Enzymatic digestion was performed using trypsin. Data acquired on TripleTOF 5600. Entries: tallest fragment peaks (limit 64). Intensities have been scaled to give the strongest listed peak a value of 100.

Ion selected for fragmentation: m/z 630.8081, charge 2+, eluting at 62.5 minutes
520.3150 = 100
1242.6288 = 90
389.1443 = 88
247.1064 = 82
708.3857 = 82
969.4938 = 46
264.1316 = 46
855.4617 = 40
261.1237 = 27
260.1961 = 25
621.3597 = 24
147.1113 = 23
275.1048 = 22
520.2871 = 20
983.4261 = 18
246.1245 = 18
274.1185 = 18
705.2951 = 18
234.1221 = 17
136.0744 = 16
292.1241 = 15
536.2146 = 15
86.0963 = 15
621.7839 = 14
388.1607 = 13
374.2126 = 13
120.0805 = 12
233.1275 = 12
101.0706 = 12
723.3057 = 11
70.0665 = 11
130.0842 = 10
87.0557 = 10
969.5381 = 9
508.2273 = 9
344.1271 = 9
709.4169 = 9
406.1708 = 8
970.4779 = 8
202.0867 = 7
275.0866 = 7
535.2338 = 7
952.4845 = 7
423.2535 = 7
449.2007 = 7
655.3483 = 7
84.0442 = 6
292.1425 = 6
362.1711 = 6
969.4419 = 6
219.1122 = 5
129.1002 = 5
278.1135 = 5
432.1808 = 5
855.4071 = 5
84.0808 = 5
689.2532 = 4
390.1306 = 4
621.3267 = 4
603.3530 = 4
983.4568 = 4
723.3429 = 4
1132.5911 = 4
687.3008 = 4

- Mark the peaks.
  y1 +K = 147.1113, y2 +I = 260.1961, y3 +Y = 423.2535, y4 +P = 520.3150, y5 +T = 621.3597, y6 +S = 708.3857, y7 +F = 855.4617, y8 +N = 969.4938, y9 +Y = 1132.5911, b2 +QY = 292.1241, b3 +N = 406.1708, y1-H2O = 129.1002, y1-NH3 = 130.0842, y5-H2O = 603.3530, y8-NH3 = 952.4845, b2-H2O = 274.1185, b2-NH3 = 275.1048, b3-H2O = 388.1607, b3-NH3 = 389.1443, b4-H2O = 535.2338, b4-NH3 = 536.2146, b6-H2O = 723.3057, b8-H2O = 983.4261, a1 = 101.0706, a2 = 264.1316, int(PY-CO) = 233.1275, int(PY) = 261.1237, int(YN) = 278.1135, int(TPY) = 362.1711, int(PYI) = 374.2126, int(STPY) = 449.2007, imm(P) = 70.0665, imm(Q-NH3) = 84.0442, imm(K-NH3) = 84.0808, imm(L/I) = 86.0963, imm(N) = 87.0557, imm(F) = 120.0805, imm(Y) = 136.0744

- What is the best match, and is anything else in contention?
  - QYNFSTPYIK [very high, 99%]